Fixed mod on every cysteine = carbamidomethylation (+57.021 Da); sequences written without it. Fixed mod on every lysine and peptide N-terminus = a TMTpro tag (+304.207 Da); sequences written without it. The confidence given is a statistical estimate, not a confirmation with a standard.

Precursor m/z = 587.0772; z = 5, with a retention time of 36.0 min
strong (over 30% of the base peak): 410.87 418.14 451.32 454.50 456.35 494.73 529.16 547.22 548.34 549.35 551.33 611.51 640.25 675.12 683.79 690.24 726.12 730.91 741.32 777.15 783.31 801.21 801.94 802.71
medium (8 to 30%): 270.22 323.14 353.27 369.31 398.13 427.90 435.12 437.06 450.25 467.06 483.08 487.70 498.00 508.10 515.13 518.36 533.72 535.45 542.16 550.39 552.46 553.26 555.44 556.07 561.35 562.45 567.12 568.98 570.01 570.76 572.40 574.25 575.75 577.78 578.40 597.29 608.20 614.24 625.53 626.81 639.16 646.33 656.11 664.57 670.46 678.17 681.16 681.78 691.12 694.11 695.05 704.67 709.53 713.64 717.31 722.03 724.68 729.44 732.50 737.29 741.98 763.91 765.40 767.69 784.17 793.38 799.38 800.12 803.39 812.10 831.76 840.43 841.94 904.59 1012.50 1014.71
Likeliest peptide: EDDRSWQGTADGGMM[+15.9949]DRDHK
Estimated confidence: 55%
Other contenders: EDDRSWQGTADGGM[+15.9949]MDRDHK, 45%
Protein match: Scaffold attachment factor B1 (SAFB, Q15424)
Protein positions: 828-847
Taxon: Homo sapiens
Matched peaks (first sequence): 451.32 = y1; 741.32 = y10++; 494.73 = y10+++; 777.15 = y11++; 549.35 = b2; 410.87 = b4++; 454.50 = b5++; 547.22 = b6++; 611.51 = b7++; 690.24 = b9++; 726.12 = b10++; 783.31 = b11++; 812.10 = b12++; 840.43 = b13++; 550.39 = b2 13C

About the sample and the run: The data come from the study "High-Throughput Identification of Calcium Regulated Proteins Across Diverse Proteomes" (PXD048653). Sample species: Homo sapiens. Recorded for this sample: strain: HEK293T; material: cell lysate, soluble fraction after heating; treatment: thermal gradient 42-62 °C (PISA); fraction: 3. Proteolysis: trypsin. The peptide ions were fragmented by CID; the mass spectrometer was Orbitrap Eclipse. MS2 resolution: low (0.5 m/z tolerance).